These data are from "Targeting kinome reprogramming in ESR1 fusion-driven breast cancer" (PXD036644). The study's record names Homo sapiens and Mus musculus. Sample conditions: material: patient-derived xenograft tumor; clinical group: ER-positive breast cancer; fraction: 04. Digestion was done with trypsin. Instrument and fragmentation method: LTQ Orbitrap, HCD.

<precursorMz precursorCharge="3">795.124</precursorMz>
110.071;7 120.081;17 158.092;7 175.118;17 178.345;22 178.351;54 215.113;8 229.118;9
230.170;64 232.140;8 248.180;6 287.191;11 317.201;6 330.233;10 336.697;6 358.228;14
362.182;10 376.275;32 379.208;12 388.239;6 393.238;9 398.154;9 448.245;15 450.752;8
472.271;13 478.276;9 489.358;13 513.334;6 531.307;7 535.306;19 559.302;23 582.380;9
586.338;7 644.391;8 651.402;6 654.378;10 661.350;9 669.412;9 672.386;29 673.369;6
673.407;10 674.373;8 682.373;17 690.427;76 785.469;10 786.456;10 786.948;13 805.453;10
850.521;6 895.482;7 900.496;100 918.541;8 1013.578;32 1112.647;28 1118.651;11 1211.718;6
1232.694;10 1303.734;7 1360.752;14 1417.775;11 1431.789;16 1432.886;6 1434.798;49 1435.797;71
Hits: {"[+229.1629]-ARPPEDLPSEIVDFVLK[+229.1629]": "fairly high, 90%"}
Mods: a TMT 6/10/11-plex tag on the N-terminus and a TMT 6/10/11-plex tag on K17
Elemental formula: C104[13C]8H181N23[15N]2O31
Precursor neutral mass: 2382.350 Da
Interpreted peaks:
120.08 Imm-F
230.17 cleaved tag
317.20 b4-H2O^2
376.28 y1
448.25 b6^2
489.36 y2
661.35 b10^2
850.52 y5
895.48 b6